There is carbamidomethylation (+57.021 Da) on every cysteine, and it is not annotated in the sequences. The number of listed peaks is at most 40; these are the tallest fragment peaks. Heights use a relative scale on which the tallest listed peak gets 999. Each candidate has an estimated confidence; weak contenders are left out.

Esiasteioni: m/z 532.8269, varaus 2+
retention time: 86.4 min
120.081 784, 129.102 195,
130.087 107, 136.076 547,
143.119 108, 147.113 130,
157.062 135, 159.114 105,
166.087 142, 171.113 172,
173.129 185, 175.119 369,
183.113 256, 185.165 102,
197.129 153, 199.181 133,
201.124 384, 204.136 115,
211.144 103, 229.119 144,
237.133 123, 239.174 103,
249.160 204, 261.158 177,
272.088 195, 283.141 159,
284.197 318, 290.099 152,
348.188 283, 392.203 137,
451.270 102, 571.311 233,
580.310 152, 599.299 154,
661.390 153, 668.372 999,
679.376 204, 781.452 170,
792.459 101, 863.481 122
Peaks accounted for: 668.372 = y6, 175.119 = y1, 284.197 = b3, 571.311 = y5, 171.113 = b2, 781.452 = y7, 143.119 = a2
Candidate peptides:
  IGIIPGPLER - 99%
PTMs: none
Formula: C49H85N13O13
Monoisotopic mass: 1063.6390 Da
Precursor mass error: +0.3 ppm
Matched intensity: 28%
Bonds covered: 5 of 9
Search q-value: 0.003
Taxon: Proteus mirabilis
Neutral mass: 1063.639 Da
Stretches of unproven order: I1-G2, G6-E9

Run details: The study's record names Candida albicans and Proteus mirabilis HI4320. Experimental condition: strain: HI4320; medium: KBM cell culture medium; treatment: none (unconditioned medium); time: 5 h. Peptides were generated by digestion with trypsin. Data were collected on Q Exactive HF.